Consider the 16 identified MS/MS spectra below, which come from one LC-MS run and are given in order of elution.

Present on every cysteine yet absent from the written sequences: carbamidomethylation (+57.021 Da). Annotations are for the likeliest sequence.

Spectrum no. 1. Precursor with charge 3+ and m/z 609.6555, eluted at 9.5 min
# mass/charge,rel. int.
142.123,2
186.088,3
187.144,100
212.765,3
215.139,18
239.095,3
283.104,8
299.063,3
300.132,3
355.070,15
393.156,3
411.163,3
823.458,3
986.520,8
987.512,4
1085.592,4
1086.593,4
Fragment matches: 823.458: y7, 986.520: y8 +Y, 1085.592: y9 +V, 215.139: b2 +TI, 187.144: a2, 186.088: int. GQ, 300.132: int. NGQ, 1086.593: y9 iso1
Putative peptide: TIENGQVVYSRPHQAK
Match confidence: high, 90%

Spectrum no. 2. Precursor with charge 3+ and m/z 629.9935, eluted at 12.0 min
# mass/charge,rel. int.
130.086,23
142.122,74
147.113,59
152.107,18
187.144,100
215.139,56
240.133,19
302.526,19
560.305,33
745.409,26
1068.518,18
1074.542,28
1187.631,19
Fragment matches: 147.113: y1 +K, 560.305: y5, 1074.542: y10, 1187.631: y11 +L, 215.139: b2 +LT, 130.086: y1-NH3, 187.144: a2
Putative peptide: LTDNEKLEAEGKADQVK
Match confidence: high, 90%

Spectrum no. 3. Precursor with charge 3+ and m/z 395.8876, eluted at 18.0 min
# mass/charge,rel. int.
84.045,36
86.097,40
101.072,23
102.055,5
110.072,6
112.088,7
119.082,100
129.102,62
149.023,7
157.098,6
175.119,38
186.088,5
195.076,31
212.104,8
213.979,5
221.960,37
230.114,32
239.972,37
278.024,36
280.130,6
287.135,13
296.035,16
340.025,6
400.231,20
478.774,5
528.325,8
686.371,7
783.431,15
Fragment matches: 175.119: y1 +R, 400.231: y4 +PGA, 478.774: y9²⁺, 230.114: b2 +TQ, 287.135: b3 +G, 686.371: y6-NH3, 783.431: y7-NH3, 212.104: b2-H2O, 84.045: imm Q-NH3, 101.072: imm Q, 112.088: imm R-NH3
Putative peptide: TQGVPFRPGAR
Match confidence: high, 90%

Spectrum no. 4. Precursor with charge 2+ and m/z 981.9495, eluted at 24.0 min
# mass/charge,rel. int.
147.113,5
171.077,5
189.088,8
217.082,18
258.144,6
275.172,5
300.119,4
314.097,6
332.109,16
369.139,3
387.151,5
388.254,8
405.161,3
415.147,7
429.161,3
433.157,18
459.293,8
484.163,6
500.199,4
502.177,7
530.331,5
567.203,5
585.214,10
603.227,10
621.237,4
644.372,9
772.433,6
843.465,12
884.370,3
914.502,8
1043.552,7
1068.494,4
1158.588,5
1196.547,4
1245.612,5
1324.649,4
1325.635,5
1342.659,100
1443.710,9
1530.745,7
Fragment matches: 147.113: y1 +K, 275.172: y2 +Q, 388.254: y3 +L, 459.293: y4 +A, 530.331: y5 +A, 644.372: y6 +N, 772.433: y7 +Q, 843.465: y8 +A, 914.502: y9 +A, 1043.552: y10 +E, 1158.588: y11 +D, 1245.612: y12 +S, 1342.659: y13 +P, 1443.710: y14 +T, 1530.745: y15 +S, 217.082: b2 +TD, 332.109: b3 +D, 433.157: b4 +T, 621.237: b6 +ST, 258.144: y2-NH3, 1324.649: y13-H2O, 1325.635: y13-NH3, 314.097: b3-H2O, 415.147: b4-H2O, 502.177: b5-H2O, 603.227: b6-H2O, 189.088: a2, 405.161: a4, 300.119: int. PSD, 387.151: int. DEAA, 429.161: int. PSDE, 500.199: int. PSDEA
Putative peptide: TDDTSTPSDEAAQNAALQK
Match confidence: very high, 99%

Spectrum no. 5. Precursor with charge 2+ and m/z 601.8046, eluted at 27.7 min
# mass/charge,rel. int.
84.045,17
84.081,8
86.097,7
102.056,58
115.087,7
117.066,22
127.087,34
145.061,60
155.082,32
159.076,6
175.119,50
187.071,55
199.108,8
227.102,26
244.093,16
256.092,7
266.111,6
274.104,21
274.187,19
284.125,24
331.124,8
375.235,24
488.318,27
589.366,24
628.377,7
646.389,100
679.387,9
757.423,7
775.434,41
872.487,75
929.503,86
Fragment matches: 175.119: y1 +R, 274.187: y2 +V, 375.235: y3 +T, 488.318: y4 +L, 589.366: y5 +T, 646.389: y6 +G, 775.434: y7 +E, 872.487: y8 +P, 929.503: y9 +G, 145.061: b2 +SG, 274.104: b3 +E, 331.124: b4 +G, 628.377: y6-H2O, 757.423: y7-H2O, 256.092: b3-H2O, 117.066: a2, 127.087: int. GP-CO, 155.082: int. GP, 159.076: int. GT, 187.071: int. GE, 199.108: int. PE-CO, 227.102: int. PE, 244.093: int. GEG, 266.111: int. EGP-H2O, 284.125: int. EGP, 84.045: imm E-H2O, 86.097: imm L/I, 102.056: imm E
Putative peptide: SGEGPEGTLTVR
Match confidence: very high, 99%

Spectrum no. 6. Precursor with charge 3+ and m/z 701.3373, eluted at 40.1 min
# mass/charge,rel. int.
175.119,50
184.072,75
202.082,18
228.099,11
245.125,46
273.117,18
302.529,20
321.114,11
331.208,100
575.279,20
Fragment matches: 175.119: y1 +R, 331.208: y3 +GV, 575.279: y5 +ED, 202.082: b3 +GSG, 273.117: b4 +A, 184.072: b3-H2O, 245.125: a4
Putative peptide: GSGAASLQGMAPVREDEDGVR
Match confidence: high, 90%

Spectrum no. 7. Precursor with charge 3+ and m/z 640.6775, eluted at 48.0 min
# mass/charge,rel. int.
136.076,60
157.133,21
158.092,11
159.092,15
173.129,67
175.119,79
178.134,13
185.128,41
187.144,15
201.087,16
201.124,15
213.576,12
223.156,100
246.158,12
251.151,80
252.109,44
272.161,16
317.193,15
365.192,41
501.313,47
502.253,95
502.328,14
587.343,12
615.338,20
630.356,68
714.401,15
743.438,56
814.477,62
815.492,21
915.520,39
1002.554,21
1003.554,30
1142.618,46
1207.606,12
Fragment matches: 175.119: y1 +R, 246.158: y2 +A, 317.193: y3 +A, 501.313: y5 +AI, 630.356: y6 +E, 743.438: y7 +L, 814.477: y8 +A, 915.520: y9 +T, 1002.554: y10 +S, 251.151: b2 +HI, 365.192: b4 +GG, 502.253: b5 +H, 615.338: b6 +I, 714.401: b7 +V, 158.092: y1-NH3, 1142.618: y12-CH4SO, 223.156: a2, 587.343: a6, 157.133: int. AL-CO, 185.128: int. AL, 201.087: int. EA, 252.109: int. GGH
Putative peptide: HIGGHIVGM[+15.9949]STALEAIAAR
Match confidence: very high, 99%

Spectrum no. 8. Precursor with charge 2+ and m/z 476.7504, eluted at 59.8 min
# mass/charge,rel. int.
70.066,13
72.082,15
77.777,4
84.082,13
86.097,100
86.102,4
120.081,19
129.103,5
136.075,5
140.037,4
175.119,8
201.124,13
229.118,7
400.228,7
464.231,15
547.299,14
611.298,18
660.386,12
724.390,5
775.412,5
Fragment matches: 175.119: y1 +R, 464.231: y4 +AM[+15.9949]A, 611.298: y5 +F, 724.390: y6 +L, 229.118: b2 +LD, 400.228: y4-CH4SO, 547.299: y5-CH4SO, 660.386: y6-CH4SO, 775.412: y7-CH4SO, 201.124: a2, 86.097: imm L/I, 120.081: imm F
Putative peptide: LDLFAM[+15.9949]AR
Match confidence: very high, 99%

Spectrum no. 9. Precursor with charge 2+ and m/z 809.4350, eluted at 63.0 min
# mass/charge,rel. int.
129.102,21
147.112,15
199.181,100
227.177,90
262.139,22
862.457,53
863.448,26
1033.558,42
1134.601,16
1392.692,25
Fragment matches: 147.112: y1 +K, 262.139: y2 +D, 862.457: y8, 227.177: b2 +IL, 129.102: y1-H2O, 199.181: a2
Putative peptide: ILEETGLGETVTIDK
Match confidence: high, 90%

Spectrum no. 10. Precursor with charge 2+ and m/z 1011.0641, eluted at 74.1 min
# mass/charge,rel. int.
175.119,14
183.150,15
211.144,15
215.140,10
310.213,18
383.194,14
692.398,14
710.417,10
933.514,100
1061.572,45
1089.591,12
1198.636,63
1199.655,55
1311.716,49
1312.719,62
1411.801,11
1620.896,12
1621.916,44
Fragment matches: 175.119: y1 +R, 933.514: y8, 1061.572: y9 +Q, 1198.636: y10 +H, 1311.716: y11 +I, 383.194: b4-H2O, 692.398: b7-H2O, 215.140: a2, 183.150: int. PL-CO, 211.144: int. PL, 310.213: int. PLV, 1312.719: y11 iso1
Putative peptide: ELGTPLVIHQPAYSILNR
Match confidence: high, 90%

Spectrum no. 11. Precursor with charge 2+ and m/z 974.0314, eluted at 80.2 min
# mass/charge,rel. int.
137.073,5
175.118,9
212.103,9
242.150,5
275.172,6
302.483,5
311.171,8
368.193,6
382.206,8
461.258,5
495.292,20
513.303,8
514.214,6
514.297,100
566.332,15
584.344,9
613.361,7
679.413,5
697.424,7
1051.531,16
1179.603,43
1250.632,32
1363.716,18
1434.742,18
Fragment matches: 275.172: y3 +GAK, 514.297: y6 +PAA, 613.361: y7 +V, 1051.531: y11, 1179.603: y13 +GA, 1250.632: y14 +A, 1363.716: y15 +L, 1434.742: y16 +A, 513.303: b6, 584.344: b7 +A, 697.424: b8 +L, 212.103: b3-H2O, 382.206: b5-H2O, 495.292: b6-H2O, 566.332: b7-H2O, 679.413: b8-H2O, 242.150: int. ALG, 368.193: int. PAAGA
Putative peptide: ASALGLALAGASYTSVPAAGAK
Match confidence: high, 90%

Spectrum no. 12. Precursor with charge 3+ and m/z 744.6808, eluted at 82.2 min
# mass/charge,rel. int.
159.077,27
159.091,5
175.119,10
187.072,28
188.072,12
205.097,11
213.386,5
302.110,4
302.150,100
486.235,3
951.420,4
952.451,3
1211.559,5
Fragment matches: 205.097: y1 +W, 302.150: y2 +P, 486.235: y4 +PS, 187.072: b2 +GE, 951.420: b10, 1211.559: b12 +FL, 159.077: a2, 159.091: imm W
Putative peptide: GEAGDDIHGVFLKDYEPSPW
Match confidence: high, 90%

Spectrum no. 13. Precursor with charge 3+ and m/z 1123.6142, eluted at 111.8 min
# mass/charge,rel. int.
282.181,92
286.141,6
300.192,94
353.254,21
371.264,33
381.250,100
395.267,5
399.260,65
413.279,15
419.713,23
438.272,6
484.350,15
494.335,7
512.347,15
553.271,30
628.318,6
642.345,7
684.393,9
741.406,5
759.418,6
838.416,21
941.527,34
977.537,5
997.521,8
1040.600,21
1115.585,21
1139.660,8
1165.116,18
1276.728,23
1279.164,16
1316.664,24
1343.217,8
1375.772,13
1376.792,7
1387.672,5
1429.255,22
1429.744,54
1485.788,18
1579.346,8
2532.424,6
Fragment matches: 553.271: y5, 838.416: y7 +RE, 419.713: y7²⁺, 997.521: y18²⁺, 1115.585: y20²⁺ +HV, 1165.116: y21²⁺ +V, 1279.164: y23²⁺ +EV, 1343.217: y24²⁺ +K, 1429.255: y26²⁺ +GD, 1485.788: y27²⁺ +I, 300.192: b3 +VLS, 399.260: b4 +V, 512.347: b5 +I, 684.393: b7 +GD, 941.527: b9 +KE, 1040.600: b10 +V, 1139.660: b11 +V, 1276.728: b12 +H, 1316.664: y12-NH3, 282.181: b3-H2O, 381.250: b4-H2O, 494.335: b5-H2O, 371.264: a4, 484.350: a5, 286.141: int. IGD, 395.267: int. IAPL, 413.279: int. LSVI, 1429.744: y26²⁺ iso1
Putative peptide: VLSVIGDKEVVHVLFSEIAPLVADREGGYTR
Match confidence: high, 90%

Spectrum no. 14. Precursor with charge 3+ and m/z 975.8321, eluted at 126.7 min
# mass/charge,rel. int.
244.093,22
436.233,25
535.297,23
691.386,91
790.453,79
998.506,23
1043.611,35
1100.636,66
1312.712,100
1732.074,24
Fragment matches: 436.233: y4, 535.297: y5 +V, 691.386: y7 +GV, 790.453: y8 +V, 1043.611: y11 +PGV, 1100.636: y12 +G, 1312.712: y14 +PD, 244.093: b3 +GGE, 998.506: b10
Putative peptide: GGEIQLTDALQVMAADPDGPGVVGVVFGGR
Match confidence: high, 90%

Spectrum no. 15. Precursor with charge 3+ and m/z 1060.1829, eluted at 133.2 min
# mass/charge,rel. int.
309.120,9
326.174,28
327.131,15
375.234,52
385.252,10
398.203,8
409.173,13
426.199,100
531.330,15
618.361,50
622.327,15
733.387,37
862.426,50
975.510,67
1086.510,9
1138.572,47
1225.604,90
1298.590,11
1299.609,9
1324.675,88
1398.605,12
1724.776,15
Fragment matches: 375.234: y3 +TVR, 531.330: y5 +GV, 618.361: y6 +S, 733.387: y7 +D, 862.426: y8 +E, 975.510: y9 +I, 1138.572: y10 +Y, 1225.604: y11 +S, 1324.675: y12 +V, 327.131: b3 +NPD, 426.199: b4 +V, 622.327: b6 +PV, 1398.605: b13, 309.120: b3-H2O, 409.173: b4-NH3, 398.203: a4
Putative peptide: NPDVPVTENDSTELETIVSYIEDSGVTVR
Match confidence: high, 90%

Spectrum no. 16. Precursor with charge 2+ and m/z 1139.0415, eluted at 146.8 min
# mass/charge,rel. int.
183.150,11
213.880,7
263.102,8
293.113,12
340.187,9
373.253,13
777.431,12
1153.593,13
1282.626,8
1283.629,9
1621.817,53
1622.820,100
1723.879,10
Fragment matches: 373.253: y3 +VVR, 777.431: y7, 1153.593: y10 +TFQ, 1282.626: y11 +E, 1621.817: y14 +PLE, 263.102: b2 +FD, 293.113: int. YE, 340.187: int. PLE, 1283.629: y11 iso1, 1622.820: y14 iso1
Putative peptide: FDYETPLEETFQAFADVVR
Match confidence: high, 90%

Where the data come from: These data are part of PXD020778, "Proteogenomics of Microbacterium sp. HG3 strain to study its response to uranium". Species sampled: Microbacterium sp. Conditions of this sample: strain: HG3. Enzymatic digestion was performed using trypsin. Acquired on Q Exactive HF.